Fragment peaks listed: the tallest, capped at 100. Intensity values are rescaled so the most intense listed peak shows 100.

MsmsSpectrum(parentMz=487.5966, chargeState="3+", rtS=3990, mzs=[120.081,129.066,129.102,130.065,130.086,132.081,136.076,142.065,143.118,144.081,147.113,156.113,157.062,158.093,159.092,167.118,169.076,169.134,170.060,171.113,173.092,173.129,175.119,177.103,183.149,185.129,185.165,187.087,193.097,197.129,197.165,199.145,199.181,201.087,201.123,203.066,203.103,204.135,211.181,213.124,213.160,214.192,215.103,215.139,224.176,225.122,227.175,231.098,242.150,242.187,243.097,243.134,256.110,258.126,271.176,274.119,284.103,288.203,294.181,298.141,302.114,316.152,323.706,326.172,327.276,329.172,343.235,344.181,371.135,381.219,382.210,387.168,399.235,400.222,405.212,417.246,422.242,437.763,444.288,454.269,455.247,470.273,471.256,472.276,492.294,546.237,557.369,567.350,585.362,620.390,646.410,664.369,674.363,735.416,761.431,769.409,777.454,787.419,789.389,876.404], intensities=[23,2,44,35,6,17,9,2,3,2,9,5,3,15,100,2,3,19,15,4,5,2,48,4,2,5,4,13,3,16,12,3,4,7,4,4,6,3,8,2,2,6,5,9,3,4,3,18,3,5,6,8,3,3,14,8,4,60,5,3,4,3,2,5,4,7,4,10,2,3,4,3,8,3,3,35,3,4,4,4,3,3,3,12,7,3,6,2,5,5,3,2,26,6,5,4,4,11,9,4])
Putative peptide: KITELSDWAELR (confidence 99%)
Chemical formula: C65H105N17O21 | Theoretical neutral mass: 1459.7671 Da | Intensity explained: 59% | Bonds covered: 9 of 11 | Taxon: Treponema denticola | Measured neutral mass: 1459.768 Da | Order not shown by the fragments: K1-I2, W8-A9
Explained peaks: [(158.093, "y1-NH3"), (159.092, "imm. W"), (173.092, "AE-CO internal"), (173.129, "LS-CO internal"), (175.119, "y1"), (197.129, "IT-H2O internal"), (201.087, "AE internal"), (201.123, "LS internal"), (203.066, "SD internal"), (203.103, "TE-CO internal"), (214.192, "a2"), (215.139, "IT internal"), (224.176, "b2-H2O"), (225.122, "EL-H2O internal"), (231.098, "TE internal"), (242.187, "b2"), (243.134, "EL internal"), (258.126, "WA internal"), (271.176, "y2-NH3"), (274.119, "DW-CO internal"), (288.203, "y2"), (298.141, "LSD-H2O internal"), (302.114, "DW internal"), (316.152, "LSD internal"), (326.172, "ITE-H2O internal"), (329.172, "y5-NH3²⁺"), (343.235, "b3"), (344.181, "ITE internal"), (387.168, "WAE internal"), (399.235, "y3-H2O"), (400.222, "y3-NH3"), (417.246, "y3"), (454.269, "b4-H2O"), (455.247, "b4-NH3"), (470.273, "y4-H2O"), (471.256, "y4-NH3"), (472.276, "b4"), (557.369, "a5"), (567.350, "b5-H2O"), (585.362, "b5"), (674.363, "y5"), (769.409, "b7-H2O"), (787.419, "b7"), (789.389, "y6")]

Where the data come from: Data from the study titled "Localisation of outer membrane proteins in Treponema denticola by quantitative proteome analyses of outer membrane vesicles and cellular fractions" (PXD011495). The material is from Treponema denticola ATCC 35405. Sample details: strain: ATCC 35405. Cleavage enzyme: trypsin. Acquired on Q Exactive with HCD.